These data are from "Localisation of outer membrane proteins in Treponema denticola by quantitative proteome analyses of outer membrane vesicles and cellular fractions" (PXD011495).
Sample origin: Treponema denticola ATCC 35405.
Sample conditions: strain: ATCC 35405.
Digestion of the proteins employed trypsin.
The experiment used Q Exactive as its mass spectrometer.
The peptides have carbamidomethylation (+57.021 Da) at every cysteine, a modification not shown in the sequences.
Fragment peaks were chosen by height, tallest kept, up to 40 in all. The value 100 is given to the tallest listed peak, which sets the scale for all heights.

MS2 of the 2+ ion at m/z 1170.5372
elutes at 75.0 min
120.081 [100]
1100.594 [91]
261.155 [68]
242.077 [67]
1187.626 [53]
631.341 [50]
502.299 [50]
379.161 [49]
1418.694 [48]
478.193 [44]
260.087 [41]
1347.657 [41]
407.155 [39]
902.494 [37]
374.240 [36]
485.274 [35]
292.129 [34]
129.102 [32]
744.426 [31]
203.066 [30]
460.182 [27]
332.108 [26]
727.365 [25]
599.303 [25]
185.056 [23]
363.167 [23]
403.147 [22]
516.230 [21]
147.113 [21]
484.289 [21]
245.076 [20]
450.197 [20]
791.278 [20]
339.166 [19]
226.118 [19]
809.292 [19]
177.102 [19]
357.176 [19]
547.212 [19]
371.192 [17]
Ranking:
1) DSGFASDELACSPTGTLEQLNK: very strong
Mass error: +0.5 ppm | Share of listed intensity explained: 93% | Bond coverage: 16 of 21 | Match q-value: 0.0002 | From protein: Malonyl CoA-acyl carrier protein transacylase (TDE_0601, Q73Q43) | Residues: 301-322 | Protein's organism: Treponema denticola | Neutral mass: 2339.060 Da | Order not shown by the fragments: D1-S2, S6-E8, P13-T14, G15-T16
Fragment assignments: 147.113: y1, 261.155: y2, 374.240: y3, 502.299: y4, 631.341: y5, 744.426: y6, 902.494: y8, 1100.594: y10, 1187.626: y11, 1347.657: y12, 1418.694: y13, 203.066: b2, 260.087: b3, 407.155: b4, 478.193: b5, 809.292: b8, 129.102: y1-18, 484.289: y4-18, 485.274: y4-17, 185.056: b2-18, 242.077: b3-18, 460.182: b5-18, 547.212: b6-18, 791.278: b8-18, 379.161: a4, 450.197: a5, 245.076: internal DE, 292.129: internal SGF, 332.108: internal SDE, 357.176: internal PTGT, 363.167: internal SGFA, 371.192: internal LEQ, 403.147: internal ASDE, 599.303: internal PTGTLE, 120.081: immonium F